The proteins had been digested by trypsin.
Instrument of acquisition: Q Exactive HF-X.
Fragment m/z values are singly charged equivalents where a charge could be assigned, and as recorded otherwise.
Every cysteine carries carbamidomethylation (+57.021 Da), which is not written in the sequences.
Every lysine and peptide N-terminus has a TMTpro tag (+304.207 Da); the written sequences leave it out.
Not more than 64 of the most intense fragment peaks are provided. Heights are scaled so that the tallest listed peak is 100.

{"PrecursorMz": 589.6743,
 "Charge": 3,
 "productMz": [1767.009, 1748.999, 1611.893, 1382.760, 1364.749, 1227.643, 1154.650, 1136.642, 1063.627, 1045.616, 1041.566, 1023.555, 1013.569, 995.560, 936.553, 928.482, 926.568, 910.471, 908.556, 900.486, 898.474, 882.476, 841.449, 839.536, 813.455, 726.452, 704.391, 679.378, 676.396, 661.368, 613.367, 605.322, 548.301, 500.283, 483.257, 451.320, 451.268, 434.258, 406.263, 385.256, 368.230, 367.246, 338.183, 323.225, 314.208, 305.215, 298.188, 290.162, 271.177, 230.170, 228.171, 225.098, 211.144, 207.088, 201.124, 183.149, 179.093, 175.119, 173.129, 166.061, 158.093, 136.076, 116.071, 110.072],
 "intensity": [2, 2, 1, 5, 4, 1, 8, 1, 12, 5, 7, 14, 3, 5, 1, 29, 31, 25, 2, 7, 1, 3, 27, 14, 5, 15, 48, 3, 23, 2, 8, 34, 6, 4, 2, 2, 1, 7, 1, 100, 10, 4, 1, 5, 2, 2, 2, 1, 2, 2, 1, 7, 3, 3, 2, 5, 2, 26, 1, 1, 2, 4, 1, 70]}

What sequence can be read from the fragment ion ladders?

Precursor m/z = 589.6743, charge = 3+, neutral mass = 1766.001 Da.

y series, reading in from the C-terminus, initial value water plus a proton (19.018):
y1 175.119: +156.101 = R
y3 385.256: +210.137 = a gap that may be L/I + P (this step gives no order)
y4 500.283: +115.027 = D
y5 613.367: +113.084 = L/I
y6 726.452: +113.085 = L/I
y7 839.536: +113.084 = L/I
y8 926.568: +87.032 = S
y9 1063.627: +137.059 = H
Last y ion to MH+: 703.38 = a gap (residues unknown)

Beginning at a proton (1.007), read the b ions from the N-terminus:
b1 434.258: +433.251 = E with the terminal +304.21
b2 548.301: +114.043 = N
b3 605.322: +57.021 = G
b4 704.391: +99.069 = V
b5 841.449: +137.058 = H
b6 928.482: +87.033 = S
b7 1041.566: +113.084 = L/I
b8 1154.650: +113.084 = L/I
b10 1382.760: +228.110 = a gap that may be D + L/I, or E + V, or M + P (this step gives no order)
Subtract the last b ion from the whole peptide (MH+, less water): 366.24 = a gap (residues unknown)

From these steps alone: ENGVHSLLLD<210.137>R. Read L as L or I.

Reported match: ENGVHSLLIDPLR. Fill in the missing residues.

The gap of 210.137 is PL, calculated 210.137.
Total: 1766.001 Da calculated, 1766.001 Da from the precursor.

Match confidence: 0.99
Matched peaks: H immonium at 110.072; y1-17 at 158.093; int(SL-28) at 173.129; y1 at 175.119; int(PL-28) at 183.149; int(SL) at 201.124; int(HS-18) at 207.088; int(PL) at 211.144; int(HS) at 225.098; y2-17 at 271.177; cleaved tag at 305.215; int(SLL) at 314.208; int(HSL) at 338.183; y3-18 at 367.246; y3-17 at 368.230; y3 at 385.256; a1 at 406.263; b1 at 434.258; int(HSLL) at 451.268; y4-17 at 483.257; y4 at 500.283; b2 at 548.301; b3 at 605.322; y5 at 613.367; a4 at 676.396; b4 at 704.391; y6 at 726.452; a5 at 813.455; y7 at 839.536; b5 at 841.449; a6 at 900.486; y8-18 at 908.556; b6-18 at 910.471; y8 at 926.568; b6 at 928.482; a7 at 1013.569; b7-18 at 1023.555; b7 at 1041.566; y9-18 at 1045.616; y9 at 1063.627; b8-18 at 1136.642; b8 at 1154.650; b10-18 at 1364.749; b10 at 1382.760; parent at 1767.009